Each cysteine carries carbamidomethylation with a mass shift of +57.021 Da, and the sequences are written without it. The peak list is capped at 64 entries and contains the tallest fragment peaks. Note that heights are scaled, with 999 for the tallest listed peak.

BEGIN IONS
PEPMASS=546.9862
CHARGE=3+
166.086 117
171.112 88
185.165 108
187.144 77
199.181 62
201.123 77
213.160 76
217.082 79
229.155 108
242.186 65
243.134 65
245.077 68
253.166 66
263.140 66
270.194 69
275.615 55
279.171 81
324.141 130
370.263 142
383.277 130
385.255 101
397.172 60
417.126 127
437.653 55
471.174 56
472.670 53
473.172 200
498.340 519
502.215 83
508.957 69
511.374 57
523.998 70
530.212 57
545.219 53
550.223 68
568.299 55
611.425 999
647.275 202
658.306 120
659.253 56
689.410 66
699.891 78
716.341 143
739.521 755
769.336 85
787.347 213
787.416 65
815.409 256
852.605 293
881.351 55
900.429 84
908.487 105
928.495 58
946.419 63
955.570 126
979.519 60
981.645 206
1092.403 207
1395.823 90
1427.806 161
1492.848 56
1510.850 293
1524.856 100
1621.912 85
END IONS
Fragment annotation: 229.155 y(2) | 385.255 y(3) | 498.340 y(4) | 611.425 y(5) | 739.521 y(6) | 370.263 y(6)^2 | 852.605 y(7) | 981.645 y(8) | 1395.823 y(12) | 1510.850 y(13) | 545.219 b(5) | 658.306 b(6) | 787.347 b(7) | 900.429 b(8) | 689.410 y(12)-H2O^2 | 1492.848 y(13)-H2O | 471.174 b(4)-NH3 | 769.336 b(7)-H2O | 171.112 int GL | 217.082 int DE-CO | 242.186 int IK | 243.134 int LE | 245.077 int DE | 270.194 int IR | 383.277 int IIR | 417.126 int DEDG | 511.374 int KIIR
Ranked matches: {"KDEDGLEIKIIRPI": "firm"}
Precursor mass error: +0.9 ppm | Bonds covered: 10 of 13 | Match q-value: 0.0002 | Protein match: peptidylprolyl isomerase (fkb-5, Q95Q60) | Location: 61-74 | Protein's organism: Caenorhabditis elegans | Precursor neutral mass: 1637.937 Da | Cleavage: one end was not made by the enzyme

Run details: The biological material was derived from Caenorhabditis elegans. Sample details: strain: syp-4::ha(ie29); gfp::cosa-1(meIs8); genotype: HA-tagged SYP-4, GFP-tagged COSA-1; material: meiotic nuclei from germline; time: young adult (48 hours after L1); medium: peptone-enriched nematode growth medium with E. coli OP50; treatment: bait: anti-HA antibody (SYP-4::HA); extract: anti-HA immunoprecipitation, in-gel digestion. Protein digestion was performed with chymotrypsin.